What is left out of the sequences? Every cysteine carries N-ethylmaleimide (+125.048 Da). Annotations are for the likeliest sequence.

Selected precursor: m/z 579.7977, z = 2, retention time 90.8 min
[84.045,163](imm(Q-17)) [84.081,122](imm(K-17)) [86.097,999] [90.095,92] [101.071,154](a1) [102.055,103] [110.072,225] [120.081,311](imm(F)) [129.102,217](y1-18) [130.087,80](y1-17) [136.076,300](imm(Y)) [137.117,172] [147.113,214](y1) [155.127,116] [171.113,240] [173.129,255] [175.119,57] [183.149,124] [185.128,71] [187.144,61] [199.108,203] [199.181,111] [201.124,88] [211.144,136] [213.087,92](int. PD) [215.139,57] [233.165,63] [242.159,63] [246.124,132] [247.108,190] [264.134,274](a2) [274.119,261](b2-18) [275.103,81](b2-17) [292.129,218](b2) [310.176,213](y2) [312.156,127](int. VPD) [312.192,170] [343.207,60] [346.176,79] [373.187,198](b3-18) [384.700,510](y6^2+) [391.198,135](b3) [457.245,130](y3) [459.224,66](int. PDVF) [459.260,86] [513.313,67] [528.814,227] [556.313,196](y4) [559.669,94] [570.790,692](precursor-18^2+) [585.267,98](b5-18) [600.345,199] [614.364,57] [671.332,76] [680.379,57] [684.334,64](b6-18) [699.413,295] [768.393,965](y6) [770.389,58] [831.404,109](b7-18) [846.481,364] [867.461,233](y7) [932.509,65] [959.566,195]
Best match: QYVPDVFYK
P(correct): 99%
PTMs: none
Formula: C57H79N11O15
Precursor mass error: +4.4 ppm
Matched intensity: 52%
Bonds covered: 6 of 8
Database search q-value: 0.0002
Source protein: Nuclear protein localization protein 4 homolog (Npl4, Q9VBP9)
Protein positions: 453-461
Order not shown by the fragments: Q1-Y2, P4-D5

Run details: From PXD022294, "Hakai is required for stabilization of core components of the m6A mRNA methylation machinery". The sample was prepared from Drosophila melanogaster. Sample details: strain: S2R+; material: cells; silac mix: Hakai knockdown (heavy) vs lacZ control knockdown (light), forward. Proteolysis: trypsin. Instrument used: Q Exactive Plus. Fragmentation used: HCD.